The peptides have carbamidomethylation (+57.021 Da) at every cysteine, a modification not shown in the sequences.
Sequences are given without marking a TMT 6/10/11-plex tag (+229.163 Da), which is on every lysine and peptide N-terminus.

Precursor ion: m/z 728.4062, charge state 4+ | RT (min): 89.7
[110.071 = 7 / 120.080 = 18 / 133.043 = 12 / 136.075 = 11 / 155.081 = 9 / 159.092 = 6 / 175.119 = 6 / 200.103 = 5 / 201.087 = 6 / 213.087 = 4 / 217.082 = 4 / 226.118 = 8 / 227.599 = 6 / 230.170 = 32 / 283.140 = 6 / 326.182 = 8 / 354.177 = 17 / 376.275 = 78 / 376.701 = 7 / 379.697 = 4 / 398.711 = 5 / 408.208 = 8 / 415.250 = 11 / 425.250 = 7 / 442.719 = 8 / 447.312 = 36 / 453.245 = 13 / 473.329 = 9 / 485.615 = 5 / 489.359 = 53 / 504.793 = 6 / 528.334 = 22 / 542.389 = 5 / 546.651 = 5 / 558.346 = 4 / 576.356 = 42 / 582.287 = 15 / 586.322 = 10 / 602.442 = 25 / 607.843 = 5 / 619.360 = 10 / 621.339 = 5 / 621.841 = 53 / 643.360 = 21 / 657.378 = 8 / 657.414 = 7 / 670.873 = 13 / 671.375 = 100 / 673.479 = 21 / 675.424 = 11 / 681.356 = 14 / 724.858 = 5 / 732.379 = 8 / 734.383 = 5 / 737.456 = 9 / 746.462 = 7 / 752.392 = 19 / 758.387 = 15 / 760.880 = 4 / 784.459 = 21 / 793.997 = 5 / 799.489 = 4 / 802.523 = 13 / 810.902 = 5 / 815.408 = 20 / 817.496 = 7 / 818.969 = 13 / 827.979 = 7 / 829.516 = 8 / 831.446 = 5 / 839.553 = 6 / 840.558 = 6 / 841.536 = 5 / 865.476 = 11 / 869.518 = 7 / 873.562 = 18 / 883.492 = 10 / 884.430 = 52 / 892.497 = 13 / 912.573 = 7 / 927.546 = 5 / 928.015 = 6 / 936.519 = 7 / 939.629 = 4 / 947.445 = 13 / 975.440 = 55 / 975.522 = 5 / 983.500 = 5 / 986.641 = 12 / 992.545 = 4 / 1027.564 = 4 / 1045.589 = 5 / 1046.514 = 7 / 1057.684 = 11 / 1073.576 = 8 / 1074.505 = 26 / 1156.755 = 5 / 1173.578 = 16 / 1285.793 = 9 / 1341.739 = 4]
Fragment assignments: imm C(cam) at 133.04; internal-AGA at 200.10; internal-PGA at 226.12; tag ion at 230.17; internal-PGAG at 283.14; internal-PGAGA at 354.18; y1 at 376.28; b2 at 415.25; internal-PGAGAV at 453.25; y2 at 489.36; b3 at 528.33; y3 at 602.44; b4 at 643.36; y4 at 673.48; b5 at 758.39; y5 at 802.52; b6 at 815.41; y16 2+ at 869.52; y6 at 873.56; a7 at 947.45; b7 at 975.44; y7 at 986.64; a8 at 1046.51; y8 at 1057.68; b8 at 1074.51; y9 at 1156.76; b9 at 1173.58; y10 at 1285.79
Peptide: NAIDDGCVVPGAGAVEVALAEALIK (0.99)
Explained intensity: 41%
Source protein: T-complex protein 1 subunit zeta (Cct6a, P80317)
Position in protein: 400-424
Protein's organism: Mus musculus
Neutral mass: 2909.596 Da
Residues whose order the peaks leave open: N1-A2, P10-V15
Apparently also in the isolation window: YKEEYAVLISEAQAIKADLAAVEAK, 5+, precursor 728.83. Ions: y2 at 447.31; y3 at 576.36; y4 at 675.42; y5 at 746.46; y6 at 817.50; b7 at 1341.74

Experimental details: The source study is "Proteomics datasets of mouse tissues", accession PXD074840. Source species: Mus musculus. Tissue-resolved proteome and N-glycoproteome atlas of adult male and female C57BL/6N mice across many tissues. Each tissue was analysed as a TMT 11-plex set of five males and five females plus a pooled reference. The sample: strain: C57BL/6N; sex: male and female mixed in TMT set. Digestion protease: trypsin. Acquisition details: instrument Orbitrap Exploris 240, fragmentation HCD.